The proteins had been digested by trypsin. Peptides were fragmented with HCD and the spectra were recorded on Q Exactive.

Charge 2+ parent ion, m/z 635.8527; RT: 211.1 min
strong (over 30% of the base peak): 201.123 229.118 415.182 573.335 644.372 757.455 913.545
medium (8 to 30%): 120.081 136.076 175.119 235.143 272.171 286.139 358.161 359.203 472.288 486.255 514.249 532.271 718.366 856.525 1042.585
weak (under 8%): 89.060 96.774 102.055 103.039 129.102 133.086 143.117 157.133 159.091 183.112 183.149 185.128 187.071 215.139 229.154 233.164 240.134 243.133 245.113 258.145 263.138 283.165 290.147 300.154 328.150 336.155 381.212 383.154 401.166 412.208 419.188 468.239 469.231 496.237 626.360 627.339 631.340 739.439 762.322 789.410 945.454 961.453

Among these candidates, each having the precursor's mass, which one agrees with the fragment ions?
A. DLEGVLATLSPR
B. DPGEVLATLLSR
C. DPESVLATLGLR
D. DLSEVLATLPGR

A

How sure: 99%
Peaks accounted for: {"175.119": "y1", "272.171": "y2", "359.203": "y3", "472.288": "y4", "573.335": "y5", "644.372": "y6", "757.455": "y7", "856.525": "y8", "913.545": "y9", "1042.585": "y10", "229.118": "b2", "358.161": "b3", "415.182": "b4", "514.249": "b5", "627.339": "b6", "626.360": "y6-H2O", "739.439": "y7-H2O", "496.237": "b5-H2O", "201.123": "a2", "486.255": "a5", "157.133": "internal LA-CO", "185.128": "internal LA", "187.071": "internal EG", "215.139": "internal TL", "243.133": "internal LE", "286.139": "internal EGV", "300.154": "internal LEG", "102.055": "imm. E"}